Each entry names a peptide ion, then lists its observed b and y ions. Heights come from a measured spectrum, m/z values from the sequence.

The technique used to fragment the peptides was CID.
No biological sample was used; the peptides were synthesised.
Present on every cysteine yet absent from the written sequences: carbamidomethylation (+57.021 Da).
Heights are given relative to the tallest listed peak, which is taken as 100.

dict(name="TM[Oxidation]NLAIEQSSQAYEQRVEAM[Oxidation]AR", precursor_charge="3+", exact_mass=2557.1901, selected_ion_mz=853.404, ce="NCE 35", mass=[1219.562, 1157.028, 1155.561, 1098.539, 1091.504, 1047.992, 1041.997, 1006.479, 1004.472, 983.470, 949.937, 933.936, 917.440, 885.415, 821.386, 789.381, 777.870, 734.354, 692.340, 670.325, 660.339, 634.806, 593.271, 553.275, 547.254, 488.753, 476.217, 464.229, 363.133, 249.090], h=[1, 33, 58, 17, 1, 1, 100, 72, 3, 1, 81, 1, 3, 24, 37, 6, 11, 3, 2, 6, 8, 6, 1, 5, 6, 2, 9, 1, 4, 1], label=["b11", "b20++", "y20++", "y19++", "b10", "b18++", "y18++", "y17++", "b9", "b17++", "y16++", "b16++", "b8", "y15++", "y14++", "b7", "y13++", "y12++", "y6", "y11++", "b6", "y10++", "y5", "y9++", "b5", "y8++", "b4", "y4", "b3", "b2"])

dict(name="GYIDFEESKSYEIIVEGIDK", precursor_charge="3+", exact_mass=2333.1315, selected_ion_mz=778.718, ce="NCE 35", mass=[1561.706, 1448.622, 1319.579, 1265.662, 1178.630, 1156.516, 1094.520, 1069.484, 1057.531, 1037.007, 1015.567, 1000.989, 980.465, 951.954, 943.475, 941.389, 887.433, 886.524, 869.941, 854.357, 837.898, 805.420, 773.440, 740.898, 725.314, 697.382, 660.356, 596.271, 589.819, 578.761, 561.288, 535.245, 508.287, 449.203, 443.766, 432.245, 387.224, 375.224, 334.176, 262.140], h=[4, 12, 4, 3, 3, 6, 8, 10, 18, 34, 25, 30, 28, 66, 18, 10, 71, 30, 12, 4, 94, 6, 28, 15, 86, 10, 100, 8, 5, 4, 50, 3, 6, 3, 3, 51, 5, 4, 6, 8], label=["b13", "b12", "b11", "y11", "y10", "b10", "b19++", "b9", "y18++", "b18++", "y9", "y17++", "b17++", "b16++", "y16++", "b8", "b15++", "y8", "y15++", "b7", "b14++", "y14++", "y7", "y13++", "b6", "y12++", "y6", "b5", "y10++", "b10++", "y5", "b9++", "y9++", "b4", "y8++", "y4", "y7++", "y3", "b3", "y2"])

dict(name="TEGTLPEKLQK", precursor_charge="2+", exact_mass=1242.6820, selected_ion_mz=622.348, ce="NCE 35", mass=[1097.584, 1013.599, 969.525, 956.578, 856.441, 855.530, 742.446, 728.346, 645.393, 571.824, 516.350, 507.303, 502.251, 485.266, 478.792, 428.269, 389.167, 388.255, 371.727, 288.119, 275.171, 231.098], h=[11, 22, 6, 4, 8, 20, 100, 3, 2, 5, 10, 58, 7, 5, 1, 2, 6, 4, 5, 3, 2, 6], label=["b10", "y9", "b9", "y8", "b8", "y7", "y6", "b7", "y5", "y10++", "y4", "y9++", "b5", "b9++", "y8++", "y7++", "b4", "y3", "y6++", "b3", "y2", "b2"])

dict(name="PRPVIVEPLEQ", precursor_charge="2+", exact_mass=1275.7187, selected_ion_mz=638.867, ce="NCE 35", mass=[1130.657, 1023.572, 1001.614, 888.530, 827.451, 791.477, 714.367, 662.435, 615.298, 590.340, 565.832, 563.366, 501.311, 486.256, 450.282, 444.769, 396.242, 389.203, 276.119, 254.161], h=[30, 7, 27, 2, 2, 100, 3, 31, 13, 4, 53, 16, 9, 46, 7, 16, 1, 2, 5, 7], label=["b10", "y9", "b9", "b8", "y7", "b7", "y6", "b6", "y5", "y10++", "b10++", "b5", "b9++", "y4", "b4", "b8++", "b7++", "y3", "y2", "b2"])

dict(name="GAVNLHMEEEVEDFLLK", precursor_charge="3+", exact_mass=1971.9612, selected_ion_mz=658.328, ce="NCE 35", mass=[1209.557, 1121.573, 1110.488, 992.530, 981.446, 958.477, 922.959, 913.935, 873.424, 863.487, 857.393, 852.403, 816.403, 800.851, 764.419, 759.861, 727.317, 723.361, 691.331, 669.803, 635.376, 605.282, 592.320, 561.290, 555.748, 520.349, 496.769, 491.227, 455.261, 432.247, 426.705, 382.713, 373.281, 362.184, 342.177, 260.678, 260.197, 228.134, 187.144], h=[2, 4, 22, 9, 9, 1, 41, 36, 95, 31, 29, 9, 12, 8, 100, 10, 12, 3, 7, 3, 41, 72, 8, 8, 36, 10, 3, 26, 3, 14, 3, 3, 6, 1, 2, 2, 7, 2, 1], label=["b11", "y9", "b10", "y8", "b9", "y16++", "y15++", "b16++", "y14++", "y7", "b15++", "b8", "y13++", "b14++", "y6", "y12++", "b13++", "b7", "y11++", "b12++", "y5", "b11++", "b6", "y9++", "b10++", "y4", "y8++", "b9++", "b5", "y7++", "b8++", "y6++", "y3", "b7++", "b4", "y4++", "y2", "b3", "y3++"])